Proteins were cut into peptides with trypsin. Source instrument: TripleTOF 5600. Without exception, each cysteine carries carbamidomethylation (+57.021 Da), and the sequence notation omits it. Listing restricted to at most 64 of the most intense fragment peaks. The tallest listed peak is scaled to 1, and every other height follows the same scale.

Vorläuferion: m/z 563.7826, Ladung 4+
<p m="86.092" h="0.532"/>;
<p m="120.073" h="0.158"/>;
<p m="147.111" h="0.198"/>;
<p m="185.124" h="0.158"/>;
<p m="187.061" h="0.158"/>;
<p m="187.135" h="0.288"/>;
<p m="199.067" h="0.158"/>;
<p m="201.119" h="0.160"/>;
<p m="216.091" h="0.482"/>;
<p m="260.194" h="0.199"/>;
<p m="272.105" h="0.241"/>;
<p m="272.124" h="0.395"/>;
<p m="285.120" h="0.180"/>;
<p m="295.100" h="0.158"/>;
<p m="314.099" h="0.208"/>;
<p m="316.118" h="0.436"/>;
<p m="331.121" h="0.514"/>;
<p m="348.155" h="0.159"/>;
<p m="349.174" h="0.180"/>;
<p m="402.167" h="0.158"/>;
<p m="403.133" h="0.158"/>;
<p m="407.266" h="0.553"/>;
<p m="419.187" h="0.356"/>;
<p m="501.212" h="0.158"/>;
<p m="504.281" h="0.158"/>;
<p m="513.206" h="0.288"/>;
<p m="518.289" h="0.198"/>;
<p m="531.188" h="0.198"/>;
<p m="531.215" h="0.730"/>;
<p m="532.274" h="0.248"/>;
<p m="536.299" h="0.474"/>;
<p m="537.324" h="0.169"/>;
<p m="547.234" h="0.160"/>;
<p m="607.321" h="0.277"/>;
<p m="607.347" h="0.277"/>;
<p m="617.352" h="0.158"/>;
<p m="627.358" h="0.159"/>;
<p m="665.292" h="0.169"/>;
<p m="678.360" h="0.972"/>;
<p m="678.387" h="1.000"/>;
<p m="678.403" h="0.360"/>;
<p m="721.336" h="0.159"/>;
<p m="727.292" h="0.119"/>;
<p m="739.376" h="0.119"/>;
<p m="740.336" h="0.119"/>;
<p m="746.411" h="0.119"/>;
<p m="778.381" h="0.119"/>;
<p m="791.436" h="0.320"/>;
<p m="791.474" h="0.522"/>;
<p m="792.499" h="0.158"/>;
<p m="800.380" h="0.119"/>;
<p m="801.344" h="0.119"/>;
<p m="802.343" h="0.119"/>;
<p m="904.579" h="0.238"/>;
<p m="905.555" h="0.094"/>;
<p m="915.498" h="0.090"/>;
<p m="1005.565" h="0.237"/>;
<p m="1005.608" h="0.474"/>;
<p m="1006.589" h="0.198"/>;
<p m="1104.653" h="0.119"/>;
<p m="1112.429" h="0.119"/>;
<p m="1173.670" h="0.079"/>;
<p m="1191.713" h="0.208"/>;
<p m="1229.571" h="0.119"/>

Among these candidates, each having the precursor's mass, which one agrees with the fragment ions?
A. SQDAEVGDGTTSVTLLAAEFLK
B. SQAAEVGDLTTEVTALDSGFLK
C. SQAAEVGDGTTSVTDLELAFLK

Answer: A (SQDAEVGDGTTSVTLLAAEFLK). b and y ions matched: 13 for A, 3 for B and 3 for C.

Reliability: 0.99
Ion assignments: 147.111 (y1); 260.194 (y2); 407.266 (y3); 536.299 (y4); 607.347 (y5); 678.387 (y6); 791.474 (y7); 1005.608 (y9); 1104.653 (y10); 1191.713 (y11); 331.121 (b3); 402.167 (b4); 531.215 (b5); 518.289 (y4-H2O); 1173.670 (y11-H2O); 314.099 (b3-NH3); 272.124 (VGD internal); 348.155 (AEF internal)